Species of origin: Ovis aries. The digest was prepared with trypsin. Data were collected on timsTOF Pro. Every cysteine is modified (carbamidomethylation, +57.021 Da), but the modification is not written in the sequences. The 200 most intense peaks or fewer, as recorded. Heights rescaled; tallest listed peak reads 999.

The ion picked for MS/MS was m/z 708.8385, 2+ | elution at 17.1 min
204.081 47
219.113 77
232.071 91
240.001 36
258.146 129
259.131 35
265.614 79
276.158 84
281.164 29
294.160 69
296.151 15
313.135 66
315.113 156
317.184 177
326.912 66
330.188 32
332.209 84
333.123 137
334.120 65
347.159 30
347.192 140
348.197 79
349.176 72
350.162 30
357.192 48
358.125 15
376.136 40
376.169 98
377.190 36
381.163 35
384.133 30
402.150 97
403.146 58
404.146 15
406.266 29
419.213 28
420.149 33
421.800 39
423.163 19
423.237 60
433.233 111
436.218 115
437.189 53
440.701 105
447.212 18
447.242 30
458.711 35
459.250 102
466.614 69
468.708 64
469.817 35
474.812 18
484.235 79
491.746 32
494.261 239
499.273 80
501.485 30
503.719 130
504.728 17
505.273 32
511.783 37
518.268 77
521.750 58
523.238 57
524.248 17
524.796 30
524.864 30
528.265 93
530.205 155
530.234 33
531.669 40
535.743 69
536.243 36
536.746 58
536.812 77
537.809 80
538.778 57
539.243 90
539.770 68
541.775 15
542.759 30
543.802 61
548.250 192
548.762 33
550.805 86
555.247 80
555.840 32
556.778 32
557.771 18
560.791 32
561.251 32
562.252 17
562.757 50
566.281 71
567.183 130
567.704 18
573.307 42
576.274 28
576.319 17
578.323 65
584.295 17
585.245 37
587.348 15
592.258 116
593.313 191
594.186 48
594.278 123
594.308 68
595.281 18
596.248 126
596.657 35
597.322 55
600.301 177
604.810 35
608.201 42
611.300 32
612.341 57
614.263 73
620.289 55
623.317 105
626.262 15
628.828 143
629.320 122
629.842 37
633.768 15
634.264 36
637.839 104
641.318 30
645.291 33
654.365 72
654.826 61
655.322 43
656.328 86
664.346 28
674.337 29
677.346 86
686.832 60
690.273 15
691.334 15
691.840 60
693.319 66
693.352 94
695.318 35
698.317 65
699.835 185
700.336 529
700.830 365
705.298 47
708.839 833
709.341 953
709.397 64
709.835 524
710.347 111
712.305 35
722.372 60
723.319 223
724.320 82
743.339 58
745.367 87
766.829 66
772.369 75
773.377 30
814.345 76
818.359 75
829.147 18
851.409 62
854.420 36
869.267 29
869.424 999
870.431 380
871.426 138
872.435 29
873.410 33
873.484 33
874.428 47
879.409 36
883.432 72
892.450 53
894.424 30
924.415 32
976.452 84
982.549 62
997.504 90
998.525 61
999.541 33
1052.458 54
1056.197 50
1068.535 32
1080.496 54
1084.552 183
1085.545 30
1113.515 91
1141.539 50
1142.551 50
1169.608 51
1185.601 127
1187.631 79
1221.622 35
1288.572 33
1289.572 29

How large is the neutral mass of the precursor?
Using (m/z − 1.00728) × 2, the mass is 1415.662 Da.

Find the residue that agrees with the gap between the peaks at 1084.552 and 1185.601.
Difference 101.049, in line with threonine (T) (residue mass 101.048).

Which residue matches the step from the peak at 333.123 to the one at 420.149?
The separation is 87.026, consistent with serine (S) at residue mass 87.032.

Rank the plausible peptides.
CATSKPMFFAEK
Certainty: secure

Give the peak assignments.
276.158 y2
347.192 y3
494.261 y4
772.369 y6
869.424 y7
997.504 y8
1084.552 y9
1185.601 y10
628.828 y11²⁺
232.071 b2
333.123 b3
420.149 b4
548.250 b5
535.743 b9²⁺
258.146 y2-H2O
259.131 y2-NH3
623.317 y5-H2O
851.409 y7-H2O
584.295 y10-H2O²⁺
315.113 b3-H2O
402.150 b4-H2O
530.234 b5-H2O
1052.458 b9-H2O
562.757 b10-NH3²⁺
204.081 a2
699.835 precursor-H2O²⁺
708.839 precursor²⁺
219.113 FA internal
317.184 TSK internal
376.169 PMF internal
523.238 PMFF internal
594.278 PMFFA internal
723.319 PMFFAE internal
536.243 b9²⁺ iso1
595.281 PMFFA internal iso1
709.341 precursor²⁺ iso1
724.320 PMFFAE internal iso1
773.377 y6 iso1
870.431 y7 iso1

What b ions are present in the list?
b2, b3, b4, b5 and b9.

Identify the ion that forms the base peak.
m/z 869.424 is identified as y7, representing the last 7 residues (PMFFAEK), charge 1+.

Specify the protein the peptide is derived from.
Annexin (JEQ12_009103, A0A836ACJ0), residues 553 to 564 (other genes whose proteins hold it: 3).

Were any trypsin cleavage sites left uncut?
No site was missed.